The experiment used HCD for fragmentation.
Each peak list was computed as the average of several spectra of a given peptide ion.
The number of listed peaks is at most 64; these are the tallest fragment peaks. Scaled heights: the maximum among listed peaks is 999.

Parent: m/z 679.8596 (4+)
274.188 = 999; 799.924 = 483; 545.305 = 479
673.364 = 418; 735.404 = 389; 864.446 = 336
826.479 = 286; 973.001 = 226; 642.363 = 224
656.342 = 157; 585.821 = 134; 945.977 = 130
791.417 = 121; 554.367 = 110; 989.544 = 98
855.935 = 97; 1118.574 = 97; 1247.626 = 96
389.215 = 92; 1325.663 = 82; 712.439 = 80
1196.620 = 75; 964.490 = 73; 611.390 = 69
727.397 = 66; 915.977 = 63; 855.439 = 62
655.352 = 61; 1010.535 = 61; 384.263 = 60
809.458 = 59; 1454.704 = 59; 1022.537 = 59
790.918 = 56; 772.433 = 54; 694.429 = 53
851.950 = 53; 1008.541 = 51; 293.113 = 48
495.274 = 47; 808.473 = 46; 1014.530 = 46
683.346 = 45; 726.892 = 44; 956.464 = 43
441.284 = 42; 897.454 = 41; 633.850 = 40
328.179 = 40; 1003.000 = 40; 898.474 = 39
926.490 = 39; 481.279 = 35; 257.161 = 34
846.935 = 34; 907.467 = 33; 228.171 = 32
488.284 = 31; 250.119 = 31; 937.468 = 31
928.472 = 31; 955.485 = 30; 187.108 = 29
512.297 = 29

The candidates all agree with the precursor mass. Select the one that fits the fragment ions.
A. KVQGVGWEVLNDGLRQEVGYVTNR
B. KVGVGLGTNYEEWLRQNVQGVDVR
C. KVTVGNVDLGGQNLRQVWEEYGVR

KVGVGLGTNYEEWLRQNVQGVDVR, choice B. Looking at matched b and y ions, we get 4 for A, 28 for B and 2 for C.

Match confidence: 99%
Assignments: 228.171 b2, 257.161 y2-NH3, 274.188 y2, 293.113 internal YE, 328.179 y6-H2O++, 384.263 b4, 389.215 y3, 441.284 b5, 488.284 y4, 495.274 b10++, 512.297 internal LRQN, 545.305 y5, 554.367 b6, 585.821 y10++, 611.390 b7, 633.850 y11-NH3++, 642.363 y11++, 655.352 y6-H2O, 656.342 y6-NH3, 673.364 y6, 694.429 b8-H2O, 712.439 b8, 726.892 y12-NH3++, 727.397 y12-NH3++ M+1, 735.404 y12++, 772.433 y7, 790.918 y13-H2O++, 791.417 y13-NH3++, 799.924 y13++, 808.473 b9-H2O, 809.458 b9-NH3, 826.479 b9, 851.950 b15++, 855.439 y14-H2O++, 855.935 y14-NH3++, 864.446 y14++, 907.467 b16-NH3++, 915.977 b16++, 937.468 y15-NH3++, 945.977 y15++, 964.490 b17-NH3++, 973.001 b17++, 989.544 b10, 1003.000 y16++, 1014.530 y9, 1022.537 b18++, 1247.626 b12